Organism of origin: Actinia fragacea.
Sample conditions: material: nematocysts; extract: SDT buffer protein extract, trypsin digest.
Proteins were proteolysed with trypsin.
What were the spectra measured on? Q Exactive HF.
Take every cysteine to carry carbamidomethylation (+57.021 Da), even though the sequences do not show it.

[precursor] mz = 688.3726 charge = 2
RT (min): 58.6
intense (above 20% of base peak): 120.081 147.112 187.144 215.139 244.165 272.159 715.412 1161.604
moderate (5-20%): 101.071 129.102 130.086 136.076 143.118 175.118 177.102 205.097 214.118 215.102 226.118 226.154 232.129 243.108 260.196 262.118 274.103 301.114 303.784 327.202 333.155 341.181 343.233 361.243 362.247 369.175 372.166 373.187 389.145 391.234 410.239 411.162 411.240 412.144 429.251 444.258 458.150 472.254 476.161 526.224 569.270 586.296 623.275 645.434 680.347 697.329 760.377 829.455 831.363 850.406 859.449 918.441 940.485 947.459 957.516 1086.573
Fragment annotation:
  147.11 y1
  244.17 y2
  343.23 y3
  715.41 y7
  829.46 y8
  957.52 y9
  1161.60 y11
  215.14 b2
  272.16 b3
  129.10 y1-H2O
  130.09 y1-NH3
  226.15 y2-H2O
  940.49 y9-NH3
  187.14 a2
  177.10 int GF-CO
  205.10 int GF
  226.12 int PGA
  243.11 int QN
  333.16 int GFQ
  373.19 int PGAF
  472.25 int PGAFV
  101.07 Imm-Q
  120.08 Imm-F
Best match: TLGFQNPGAFVPK
Reliability: 0.99
Other contenders: none
PTMs: none
Elemental formula: C65H98N16O17
Cleavages seen: 8 of 12
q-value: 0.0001
Protein: Uncharacterized protein LOC116307005 (LOC116307005, A0A6P8J4T9)
Position in protein: 1885-1897
Observed mass: 1374.731 Da
Residues the ladder does not order: T1-L2, P7-F10